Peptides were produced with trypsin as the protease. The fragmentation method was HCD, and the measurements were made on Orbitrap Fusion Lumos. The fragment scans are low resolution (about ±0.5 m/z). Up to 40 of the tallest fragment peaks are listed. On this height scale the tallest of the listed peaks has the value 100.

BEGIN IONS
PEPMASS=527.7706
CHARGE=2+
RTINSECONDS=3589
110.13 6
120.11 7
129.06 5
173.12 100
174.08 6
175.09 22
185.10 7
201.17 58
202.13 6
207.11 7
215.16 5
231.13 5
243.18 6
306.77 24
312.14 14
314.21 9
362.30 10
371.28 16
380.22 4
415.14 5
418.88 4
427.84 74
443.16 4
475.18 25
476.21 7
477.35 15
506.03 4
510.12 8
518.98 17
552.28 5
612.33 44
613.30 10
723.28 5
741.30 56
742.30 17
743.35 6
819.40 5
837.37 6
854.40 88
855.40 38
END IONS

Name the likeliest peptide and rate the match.
1) TVIEHYHR (90%)

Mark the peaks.
173.12 [a2]; 854.40 [y6]; 427.84 [y6(2+)]; 201.17 [b2]; 741.30 [y5]; 612.33 [y4]; 855.40 [y6 isotope]; 475.18 [y3]; 306.77 [y4(2+)]; 175.09 [y1]; 742.30 [y5 isotope]; 518.98 [p-H2O(2+)]; 371.28 [y5(2+)]; 477.35 [y7(2+)]; 312.14 [y2]; 362.30 [y5-H2O(2+)]; 613.30 [y4 isotope]; 314.21 [b3]; 476.21 [y3 isotope]; 837.37 [y6-NH3]; 743.35 [b6]; 110.13 [Imm-H]; 723.28 [y5-H2O]; 552.28 [a5]; 415.14 [a4]; 443.16 [b4]

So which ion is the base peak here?
For m/z 173.12, the assignment is a2: the first 2 residues (TV), charge 1+, minus CO.

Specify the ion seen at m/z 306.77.
The annotation at m/z 306.77 is y4(2+), which stands for the last 4 residues (HYHR), charge 2+.